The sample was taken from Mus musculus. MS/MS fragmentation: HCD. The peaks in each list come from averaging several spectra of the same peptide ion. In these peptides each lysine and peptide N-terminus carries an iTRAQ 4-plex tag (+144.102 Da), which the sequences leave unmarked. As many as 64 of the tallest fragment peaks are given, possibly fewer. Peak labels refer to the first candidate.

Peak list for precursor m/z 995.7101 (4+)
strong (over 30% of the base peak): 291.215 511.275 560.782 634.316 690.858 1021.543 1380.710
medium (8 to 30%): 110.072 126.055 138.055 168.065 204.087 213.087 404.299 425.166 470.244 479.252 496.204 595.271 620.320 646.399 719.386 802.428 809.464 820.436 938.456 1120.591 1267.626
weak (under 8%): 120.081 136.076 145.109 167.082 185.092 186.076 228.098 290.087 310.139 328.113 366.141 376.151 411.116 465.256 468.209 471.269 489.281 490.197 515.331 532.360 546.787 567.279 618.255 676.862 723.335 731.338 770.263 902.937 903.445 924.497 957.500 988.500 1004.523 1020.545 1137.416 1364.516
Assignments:
- y1, 291.215
- y2, 404.299
- y3, 532.360
- y4, 646.399
- y5, 809.464
- y6, 924.497
- y7, 1021.543
- y7^2+, 511.275
- b4, 489.281
- b5, 620.320
- b6, 719.386
- b7, 820.436
- b8, 957.500
- b8^2+, 479.252
- b9^2+, 560.782
- b10, 1267.626
- b10^2+, 634.316
- b11, 1380.710
- b11^2+, 690.858
- b15^2+, 902.937
- b16^2+, 938.456
- y3-17, 515.331
- y7-17, 1004.523
- b4-18, 471.269
- b7-18, 802.428
- b8-18^2+, 470.244
- internal PD-28, 185.092
- internal PD, 213.087
- internal PPD, 310.139
- internal PDD, 328.113
- internal PDY, 376.151
- internal PPDD, 425.166
- internal PDYN, 490.197
- internal PPDDA, 496.204
- internal PPDDAV, 595.271
- internal PDYNQ, 618.255
- internal PDYNQL, 731.338
- immonium H, 110.072
- immonium F, 120.081
- immonium Y, 136.076
- tag ion, 145.109
- b15^2+ iso1, 903.445
Possible peptides:
1) GTSVMVTHYFLPPDDAVQSDDDS(+79.97)GTVPDYNQLK (confidence 45%)
2) GTSVMVTHYFLPPDDAVQS(+79.97)DDDSGTVPDYNQLK (confidence 40%)
3) GTSVMVTHYFLPPDDAVQSDDDSGT(+79.97)VPDYNQLK (confidence 10%)
Organism: Mus musculus